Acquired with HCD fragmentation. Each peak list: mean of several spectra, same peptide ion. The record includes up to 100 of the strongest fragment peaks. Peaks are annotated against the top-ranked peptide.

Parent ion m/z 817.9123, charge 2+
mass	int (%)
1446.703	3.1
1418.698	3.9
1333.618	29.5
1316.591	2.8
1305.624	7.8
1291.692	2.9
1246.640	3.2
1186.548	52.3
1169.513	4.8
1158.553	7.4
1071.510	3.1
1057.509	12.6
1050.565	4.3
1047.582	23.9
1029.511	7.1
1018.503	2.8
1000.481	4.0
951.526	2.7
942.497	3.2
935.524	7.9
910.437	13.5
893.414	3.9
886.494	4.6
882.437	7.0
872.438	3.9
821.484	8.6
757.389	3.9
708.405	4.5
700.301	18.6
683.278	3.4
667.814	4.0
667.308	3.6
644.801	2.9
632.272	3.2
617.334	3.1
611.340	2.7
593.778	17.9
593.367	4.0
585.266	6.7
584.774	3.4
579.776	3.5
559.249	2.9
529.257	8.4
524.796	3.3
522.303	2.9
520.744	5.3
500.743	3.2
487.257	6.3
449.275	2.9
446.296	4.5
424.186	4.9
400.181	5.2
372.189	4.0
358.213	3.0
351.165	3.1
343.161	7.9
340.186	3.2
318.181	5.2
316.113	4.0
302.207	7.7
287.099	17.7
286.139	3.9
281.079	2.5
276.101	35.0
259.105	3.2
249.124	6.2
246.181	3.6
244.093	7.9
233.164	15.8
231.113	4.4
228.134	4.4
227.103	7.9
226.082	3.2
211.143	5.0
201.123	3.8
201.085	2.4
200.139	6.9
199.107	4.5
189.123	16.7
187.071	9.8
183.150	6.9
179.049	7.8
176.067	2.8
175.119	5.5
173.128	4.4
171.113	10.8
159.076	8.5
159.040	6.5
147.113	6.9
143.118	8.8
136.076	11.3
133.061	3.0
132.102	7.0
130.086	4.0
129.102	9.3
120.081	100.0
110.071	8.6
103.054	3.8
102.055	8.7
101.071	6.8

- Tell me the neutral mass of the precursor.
  1633.810 Da [(m/z − 1.00728) × 2].

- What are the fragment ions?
  - y1 +L, 132.10
- y2 +G, 189.12
- y3 +L, 302.21
- y4 +F, 449.28
- y8, 935.52
- b2 +DA, 187.07
- b3 +E, 316.11
- b6 +NNR, 700.30
- b8 +PL, 910.44
- b9 +F, 1057.51
- b9^2, 529.26
- b10 +E, 1186.55
- b10^2, 593.78
- b11 +F, 1333.62
- b11^2, 667.31
- b12 +L, 1446.70
- y2-H2O, 171.11
- b6-NH3, 683.28
- b8-NH3, 893.41
- b9-NH3^2, 520.74
- b10-NH3, 1169.51
- b10-H2O^2, 584.77
- b10-NH3^2, 585.27
- b11-NH3, 1316.59
- a2, 159.08
- a8, 882.44
- a9, 1029.51
- a10, 1158.55
- a11, 1305.62
- a12, 1418.70
- int PL-CO, 183.15
- int AE, 201.09
- int PL, 211.14
- int EN-H2O, 226.08
- int EN, 244.09
- int FLG, 318.18
- int PLF, 358.21
- int FEF, 424.19
- int PLFE, 487.26
- immonium E, 102.06
- immonium F, 120.08
- b11^2 M+1, 667.81

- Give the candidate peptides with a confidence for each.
  DAENNRPLFEFLGL, confident

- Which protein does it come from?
  Protein translocase subunit SecA (secA, P10408), residues 139 to 152.